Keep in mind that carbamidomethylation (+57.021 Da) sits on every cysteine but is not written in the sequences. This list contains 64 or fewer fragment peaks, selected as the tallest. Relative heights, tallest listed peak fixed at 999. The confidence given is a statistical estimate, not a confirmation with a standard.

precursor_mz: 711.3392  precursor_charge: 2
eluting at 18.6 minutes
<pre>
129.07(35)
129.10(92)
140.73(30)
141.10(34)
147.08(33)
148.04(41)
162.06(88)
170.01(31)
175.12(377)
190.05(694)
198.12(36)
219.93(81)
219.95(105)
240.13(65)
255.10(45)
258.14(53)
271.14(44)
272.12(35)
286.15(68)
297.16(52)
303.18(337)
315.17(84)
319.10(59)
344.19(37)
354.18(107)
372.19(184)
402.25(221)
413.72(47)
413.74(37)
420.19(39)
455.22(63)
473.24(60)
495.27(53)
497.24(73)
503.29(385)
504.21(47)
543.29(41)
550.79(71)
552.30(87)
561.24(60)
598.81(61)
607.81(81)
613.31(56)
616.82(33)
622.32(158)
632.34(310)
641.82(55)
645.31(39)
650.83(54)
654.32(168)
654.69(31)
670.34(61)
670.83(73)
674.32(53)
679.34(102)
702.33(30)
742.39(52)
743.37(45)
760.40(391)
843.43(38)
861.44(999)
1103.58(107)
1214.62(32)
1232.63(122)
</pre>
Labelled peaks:
a1: 162.06
y1: 175.12
b1: 190.05
b2-CH4SO: 255.10
y2-NH3: 286.15
y2: 303.18
b2: 319.10
int K[+114.0429]T: 344.19
y6-NH3^2: 372.19
y3: 402.25
int EK[+114.0429]T-H2O: 455.22
int EK[+114.0429]T: 473.24
b3-CH4SO: 497.24
y4: 503.29
y8-H2O^2: 543.29
y8^2: 552.30
b3: 561.24
y9-H2O^2: 607.81
y9^2: 616.82
y5: 632.34
precursor-CH4SO^2: 679.34
precursor-H2O^2: 702.33
y6-H2O: 742.39
y6-NH3: 743.37
y6: 760.40
y7-H2O: 843.43
y7: 861.44
y8: 1103.58
y9-H2O: 1214.62
y9: 1232.63
Top hit: [+42.0106]-M[+15.9949]EK[+114.0429]TQETVQR
Confidence: almost certain, 99%
Modifications: acetylation on the N-terminus, oxidation on M1 and a diglycine remnant of ubiquitin on K3
Chemical formula: C56H96N18O23S
Calculated monoisotopic mass: 1420.6616 Da
Precursor error: +1.5 ppm
Intensity explained: 72%
Bond coverage: 9 of 9
Protein: Geranylgeranyl pyrophosphate synthase (GGPS1, O95749)
Position in protein: 1-10
Taxon: Homo sapiens
Neutral mass: 1420.664 Da

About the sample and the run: Sample source (organism): Homo sapiens. Recorded for this sample: strain: U2OS; material: cells; treatment: MG132 (proteasome inhibitor); dose: 10 µM; time: 4 h; medium: DMEM with 10% fetal bovine serum; extract: diGly (K-ε-GG) antibody enrichment; fraction: pool P1. Enzymatic digestion was performed using trypsin. Acquired on Q Exactive with HCD.